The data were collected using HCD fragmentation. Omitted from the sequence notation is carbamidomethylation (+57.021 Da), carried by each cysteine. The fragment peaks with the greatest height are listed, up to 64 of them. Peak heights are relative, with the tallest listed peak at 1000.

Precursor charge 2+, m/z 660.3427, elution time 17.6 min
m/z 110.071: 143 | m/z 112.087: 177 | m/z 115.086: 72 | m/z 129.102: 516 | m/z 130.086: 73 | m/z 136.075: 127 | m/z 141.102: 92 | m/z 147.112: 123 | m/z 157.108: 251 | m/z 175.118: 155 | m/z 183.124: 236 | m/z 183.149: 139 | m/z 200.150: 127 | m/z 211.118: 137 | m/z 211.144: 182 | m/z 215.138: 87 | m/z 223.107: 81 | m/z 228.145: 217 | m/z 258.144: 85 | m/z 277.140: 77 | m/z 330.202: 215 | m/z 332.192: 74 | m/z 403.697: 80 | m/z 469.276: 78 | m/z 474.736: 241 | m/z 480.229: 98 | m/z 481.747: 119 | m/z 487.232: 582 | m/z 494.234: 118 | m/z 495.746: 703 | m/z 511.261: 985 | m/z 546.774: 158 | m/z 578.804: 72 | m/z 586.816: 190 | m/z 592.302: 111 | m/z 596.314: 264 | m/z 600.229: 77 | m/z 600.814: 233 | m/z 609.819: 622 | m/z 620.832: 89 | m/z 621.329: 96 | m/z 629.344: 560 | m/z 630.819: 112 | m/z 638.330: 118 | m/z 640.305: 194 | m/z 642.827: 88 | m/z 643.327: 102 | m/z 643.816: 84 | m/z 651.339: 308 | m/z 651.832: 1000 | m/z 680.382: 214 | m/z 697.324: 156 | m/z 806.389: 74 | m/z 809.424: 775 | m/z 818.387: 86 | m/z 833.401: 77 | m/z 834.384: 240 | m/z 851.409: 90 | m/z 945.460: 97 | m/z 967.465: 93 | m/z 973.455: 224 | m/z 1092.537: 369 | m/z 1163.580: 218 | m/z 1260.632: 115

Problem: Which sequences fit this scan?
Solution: RAPADEGHRPLT [0.99]

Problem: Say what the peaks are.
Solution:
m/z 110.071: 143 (Imm-H) | m/z 112.087: 177 (Imm-R-NH3) | m/z 115.086: 72 (none) | m/z 129.102: 516 (none) | m/z 130.086: 73 (none) | m/z 136.075: 127 (none) | m/z 141.102: 92 (none) | m/z 147.112: 123 (none) | m/z 157.108: 251 (none) | m/z 175.118: 155 (none) | m/z 183.124: 236 (none) | m/z 183.149: 139 (internal PL-CO) | m/z 200.150: 127 (a(2)+) | m/z 211.118: 137 (b(2)-NH3+) | m/z 211.144: 182 (internal PL) | m/z 215.138: 87 (y(2)-H2O+) | m/z 223.107: 81 (none) | m/z 228.145: 217 (b(2)+) | m/z 258.144: 85 (none) | m/z 277.140: 77 (none) | m/z 330.202: 215 (y(3)+) | m/z 332.192: 74 (none) | m/z 403.697: 80 (none) | m/z 469.276: 78 (y(4)-NH3+) | m/z 474.736: 241 (none) | m/z 480.229: 98 (internal EGHR) | m/z 481.747: 119 (none) | m/z 487.232: 582 (b(9)-NH3++) | m/z 494.234: 118 (b(5)-NH3+) | m/z 495.746: 703 (b(9)++) | m/z 511.261: 985 (b(5)+) | m/z 546.774: 158 (y(10)++) | m/z 578.804: 72 (none) | m/z 586.816: 190 (none) | m/z 592.302: 111 (b(11)-NH3++) | m/z 596.314: 264 (none) | m/z 600.229: 77 (none) | m/z 600.814: 233 (b(11)++) | m/z 609.819: 622 (none) | m/z 620.832: 89 (none) | m/z 621.329: 96 (none) | m/z 629.344: 560 (none) | m/z 630.819: 112 (none) | m/z 638.330: 118 (none) | m/z 640.305: 194 (b(6)+) | m/z 642.827: 88 (none) | m/z 643.327: 102 (none) | m/z 643.816: 84 (none) | m/z 651.339: 308 (p-H2O++) | m/z 651.832: 1000 (p-NH3++) | m/z 680.382: 214 (y(6)+) | m/z 697.324: 156 (b(7)+) | m/z 806.389: 74 (a(8)+) | m/z 809.424: 775 (y(7)+) | m/z 818.387: 86 (none) | m/z 833.401: 77 (none) | m/z 834.384: 240 (b(8)+) | m/z 851.409: 90 (none) | m/z 945.460: 97 (none) | m/z 967.465: 93 (none) | m/z 973.455: 224 (b(9)-NH3+) | m/z 1092.537: 369 (y(10)+) | m/z 1163.580: 218 (y(11)+) | m/z 1260.632: 115 (none)

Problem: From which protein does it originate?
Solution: Small integral membrane protein 13 (SMIM13, P0DJ93), residues 80 to 91.

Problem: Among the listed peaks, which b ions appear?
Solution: b2, b5, b6, b7, b8, b9 and b11.

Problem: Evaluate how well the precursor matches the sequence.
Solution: By calculation the m/z is 660.3444, which means an error of -2.5 ppm.

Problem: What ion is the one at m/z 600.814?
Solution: The signal at m/z 600.814 is annotated b(11)++: the first 11 residues (RAPADEGHRPL), charge 2+.